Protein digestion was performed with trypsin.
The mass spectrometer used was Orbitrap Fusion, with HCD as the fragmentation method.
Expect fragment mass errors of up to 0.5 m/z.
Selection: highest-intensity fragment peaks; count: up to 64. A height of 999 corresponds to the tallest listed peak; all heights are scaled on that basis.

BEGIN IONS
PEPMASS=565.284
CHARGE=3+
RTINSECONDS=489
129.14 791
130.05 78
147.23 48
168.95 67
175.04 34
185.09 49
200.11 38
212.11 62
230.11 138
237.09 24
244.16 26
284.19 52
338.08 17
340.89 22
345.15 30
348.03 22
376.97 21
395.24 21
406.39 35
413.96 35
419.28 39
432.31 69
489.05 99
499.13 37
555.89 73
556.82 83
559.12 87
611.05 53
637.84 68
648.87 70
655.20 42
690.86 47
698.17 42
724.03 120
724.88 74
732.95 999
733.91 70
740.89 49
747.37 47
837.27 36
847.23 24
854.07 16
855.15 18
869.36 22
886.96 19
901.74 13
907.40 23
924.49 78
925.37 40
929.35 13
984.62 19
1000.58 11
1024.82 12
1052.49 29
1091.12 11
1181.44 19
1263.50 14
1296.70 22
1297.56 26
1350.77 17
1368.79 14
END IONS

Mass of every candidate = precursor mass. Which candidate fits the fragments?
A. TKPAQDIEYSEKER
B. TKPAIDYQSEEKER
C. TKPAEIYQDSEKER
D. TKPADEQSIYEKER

It's D: TKPADEQSIYEKER. Matched b and y ions: 8 for A, 8 for B, 7 for C and 13 for D.

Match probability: 99%
Fragment ions: 732.95 [y(12)^2]; 230.11 [b(2)]; 724.03 [y(12)-H2O^2 or y(5)]; 489.05 [y(12)^3]; 924.49 [y(7)]; 648.87 [y(10)^2]; 432.31 [y(3)]; 212.11 [b(2)-H2O]; 925.37 [y(7)+i]; 419.28 [y(6)^2]; 837.27 [y(6)]; 175.04 [y(1)]; 1052.49 [y(8)]; 907.40 [y(7)-NH3]; 1296.70 [y(10)]